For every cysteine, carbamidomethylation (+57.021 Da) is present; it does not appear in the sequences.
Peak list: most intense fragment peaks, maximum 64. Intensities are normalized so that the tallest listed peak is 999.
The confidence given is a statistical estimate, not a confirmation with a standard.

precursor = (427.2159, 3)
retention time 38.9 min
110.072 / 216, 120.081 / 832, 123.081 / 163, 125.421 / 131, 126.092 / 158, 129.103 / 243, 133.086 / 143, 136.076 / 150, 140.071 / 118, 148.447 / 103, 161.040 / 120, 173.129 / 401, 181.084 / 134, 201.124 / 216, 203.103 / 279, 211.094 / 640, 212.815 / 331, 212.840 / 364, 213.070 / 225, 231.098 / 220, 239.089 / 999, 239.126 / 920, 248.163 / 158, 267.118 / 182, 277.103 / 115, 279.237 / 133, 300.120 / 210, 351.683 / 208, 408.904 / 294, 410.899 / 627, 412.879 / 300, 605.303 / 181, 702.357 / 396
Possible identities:
#1 TESLFPGYHTK (prob. 85%)
Mods: none
Error: +1.1 ppm
Share of listed intensity explained: 31%
Cleavages seen: 4 of 10
From protein: Multifunctional procollagen lysine hydroxylase and glycosyltransferase LH3 (PLOD3, O60568)
Location: 635-645
Precursor neutral mass: 1278.626 Da
Termini: one end was not made by the enzyme
Peaks accounted for: imm(H) (110.072), imm(F) (120.081), y1-H2O (129.103), imm(Y) (136.076), a2 (203.103), b2 (231.098), y2 (248.163), b3-H2O (300.120), y6++ (351.683), y5 (605.303), y6 (702.357)

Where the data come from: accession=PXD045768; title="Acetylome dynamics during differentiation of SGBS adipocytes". The sample material stems from Homo sapiens. The sample: strain: SGBS; material: differentiating adipocytes (cells); treatment: adipogenic differentiation; extract: acetyl-lysine immunoaffinity enriched peptides. The peptides result from digestion with trypsin. Acquisition was done on Q Exactive HF.